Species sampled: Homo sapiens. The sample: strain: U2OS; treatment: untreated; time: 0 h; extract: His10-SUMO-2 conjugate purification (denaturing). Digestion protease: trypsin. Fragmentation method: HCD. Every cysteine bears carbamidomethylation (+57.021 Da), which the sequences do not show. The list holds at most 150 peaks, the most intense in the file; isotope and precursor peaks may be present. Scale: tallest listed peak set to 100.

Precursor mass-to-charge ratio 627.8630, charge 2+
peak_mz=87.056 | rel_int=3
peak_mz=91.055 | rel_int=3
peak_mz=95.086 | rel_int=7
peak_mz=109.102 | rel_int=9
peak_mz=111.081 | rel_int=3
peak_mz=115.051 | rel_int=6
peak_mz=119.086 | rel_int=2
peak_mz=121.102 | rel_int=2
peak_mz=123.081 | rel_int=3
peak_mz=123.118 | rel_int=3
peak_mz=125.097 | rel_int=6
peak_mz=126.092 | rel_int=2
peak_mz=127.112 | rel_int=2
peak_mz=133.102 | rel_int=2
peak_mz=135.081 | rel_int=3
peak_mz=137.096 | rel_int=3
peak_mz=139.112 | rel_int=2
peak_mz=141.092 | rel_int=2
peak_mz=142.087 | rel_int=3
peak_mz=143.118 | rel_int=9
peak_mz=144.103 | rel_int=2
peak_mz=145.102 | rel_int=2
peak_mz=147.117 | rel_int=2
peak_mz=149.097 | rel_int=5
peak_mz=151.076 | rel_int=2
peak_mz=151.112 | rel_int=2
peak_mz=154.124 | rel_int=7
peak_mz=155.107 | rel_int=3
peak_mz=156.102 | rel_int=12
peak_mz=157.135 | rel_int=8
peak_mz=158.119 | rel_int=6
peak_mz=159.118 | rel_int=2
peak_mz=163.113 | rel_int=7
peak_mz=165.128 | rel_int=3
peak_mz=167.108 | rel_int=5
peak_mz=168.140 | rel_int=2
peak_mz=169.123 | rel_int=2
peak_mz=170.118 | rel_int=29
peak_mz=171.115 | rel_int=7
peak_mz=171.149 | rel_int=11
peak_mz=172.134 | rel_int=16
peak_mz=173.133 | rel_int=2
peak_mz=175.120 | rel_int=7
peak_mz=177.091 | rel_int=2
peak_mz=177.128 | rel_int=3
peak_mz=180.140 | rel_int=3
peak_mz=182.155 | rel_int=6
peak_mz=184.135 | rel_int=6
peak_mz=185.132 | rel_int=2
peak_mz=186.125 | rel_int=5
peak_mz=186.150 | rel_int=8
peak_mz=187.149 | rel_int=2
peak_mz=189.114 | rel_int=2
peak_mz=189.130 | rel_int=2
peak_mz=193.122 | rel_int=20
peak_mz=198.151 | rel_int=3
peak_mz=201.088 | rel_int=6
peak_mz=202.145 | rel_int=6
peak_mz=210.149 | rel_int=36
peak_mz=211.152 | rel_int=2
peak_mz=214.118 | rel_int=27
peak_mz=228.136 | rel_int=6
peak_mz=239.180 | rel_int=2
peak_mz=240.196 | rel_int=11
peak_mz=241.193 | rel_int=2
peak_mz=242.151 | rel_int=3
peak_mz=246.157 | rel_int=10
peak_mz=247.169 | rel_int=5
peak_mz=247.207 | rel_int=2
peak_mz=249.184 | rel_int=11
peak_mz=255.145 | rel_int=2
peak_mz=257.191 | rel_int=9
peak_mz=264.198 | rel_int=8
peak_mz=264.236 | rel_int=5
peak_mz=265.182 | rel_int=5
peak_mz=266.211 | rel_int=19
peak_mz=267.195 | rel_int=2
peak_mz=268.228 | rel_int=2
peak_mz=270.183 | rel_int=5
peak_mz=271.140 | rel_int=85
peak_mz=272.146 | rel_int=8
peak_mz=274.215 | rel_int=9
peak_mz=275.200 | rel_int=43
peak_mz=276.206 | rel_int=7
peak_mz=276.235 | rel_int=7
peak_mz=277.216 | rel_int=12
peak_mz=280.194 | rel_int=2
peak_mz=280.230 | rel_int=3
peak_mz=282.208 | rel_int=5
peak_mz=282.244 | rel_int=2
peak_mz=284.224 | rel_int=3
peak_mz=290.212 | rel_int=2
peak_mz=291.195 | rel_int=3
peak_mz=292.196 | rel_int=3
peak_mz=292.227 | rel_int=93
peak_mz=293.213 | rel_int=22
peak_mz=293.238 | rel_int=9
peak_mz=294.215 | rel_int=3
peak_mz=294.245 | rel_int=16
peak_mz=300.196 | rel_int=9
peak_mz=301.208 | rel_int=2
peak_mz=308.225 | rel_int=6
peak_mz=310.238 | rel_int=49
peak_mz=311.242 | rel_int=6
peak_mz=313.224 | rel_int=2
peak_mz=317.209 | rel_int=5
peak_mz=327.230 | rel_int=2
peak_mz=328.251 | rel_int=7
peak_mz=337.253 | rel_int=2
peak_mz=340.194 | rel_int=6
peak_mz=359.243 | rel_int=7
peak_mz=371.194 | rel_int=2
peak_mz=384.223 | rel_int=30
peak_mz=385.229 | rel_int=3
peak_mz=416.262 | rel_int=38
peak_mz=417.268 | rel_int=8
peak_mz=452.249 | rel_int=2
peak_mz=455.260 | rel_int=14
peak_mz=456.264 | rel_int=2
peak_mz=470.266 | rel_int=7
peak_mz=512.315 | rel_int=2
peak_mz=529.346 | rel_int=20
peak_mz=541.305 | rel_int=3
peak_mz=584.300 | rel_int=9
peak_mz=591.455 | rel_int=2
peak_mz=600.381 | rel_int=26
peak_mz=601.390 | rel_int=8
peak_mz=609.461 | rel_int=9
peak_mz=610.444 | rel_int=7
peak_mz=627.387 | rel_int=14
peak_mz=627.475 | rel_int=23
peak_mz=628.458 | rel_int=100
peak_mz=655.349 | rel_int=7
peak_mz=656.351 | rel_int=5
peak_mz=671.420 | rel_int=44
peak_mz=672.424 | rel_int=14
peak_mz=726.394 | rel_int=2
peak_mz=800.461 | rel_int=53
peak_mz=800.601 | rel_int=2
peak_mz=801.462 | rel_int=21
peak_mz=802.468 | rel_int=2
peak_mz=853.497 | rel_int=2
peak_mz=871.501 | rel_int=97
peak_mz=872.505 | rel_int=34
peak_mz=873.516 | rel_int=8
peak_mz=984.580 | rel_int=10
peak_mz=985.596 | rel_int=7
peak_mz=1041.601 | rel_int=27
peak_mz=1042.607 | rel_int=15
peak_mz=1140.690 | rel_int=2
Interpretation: [+43.0058]-AVGLAEAALGLAR
Estimated confidence: 99%
Modifications: carbamylation on the N-terminus | Calculated monoisotopic mass: 1253.7092 Da | Intensity explained: 43% | Organism: Homo sapiens
Assignments:
* 175.120 = y1 +R
* 246.157 = y2 +A
* 359.243 = y3 +L
* 416.262 = y4 +G
* 529.346 = y5 +L
* 600.381 = y6 +A
* 671.420 = y7 +A
* 800.461 = y8 +E
* 871.501 = y9 +A
* 984.580 = y10 +L
* 1041.601 = y11 +G
* 1140.690 = y12 +V
* 115.051 = b1 +[+43.0058]-A
* 214.118 = b2 +V
* 271.140 = b3 +G
* 384.223 = b4 +L
* 455.260 = b5 +A
* 584.300 = b6 +E
* 655.349 = b7 +A
* 512.315 = y5-NH3
* 853.497 = y9-H2O
* 87.056 = a1
* 186.125 = a2
* 143.118 = internal-GL-CO
* 171.115 = internal-GL
* 201.088 = internal-AE
* 242.151 = internal-GLA
* 270.183 = internal-VGL
* 371.194 = internal-GLAE
* 272.146 = b3 13C
* 385.229 = b4 13C
* 417.268 = y4 13C
* 456.264 = b5 13C
* 601.390 = y6 13C
* 656.351 = b7 13C
* 672.424 = y7 13C
* 801.462 = y8 13C
* 802.468 = y8 13C2
* 872.505 = y9 13C
* 873.516 = y9 13C2
* 1042.607 = y11 13C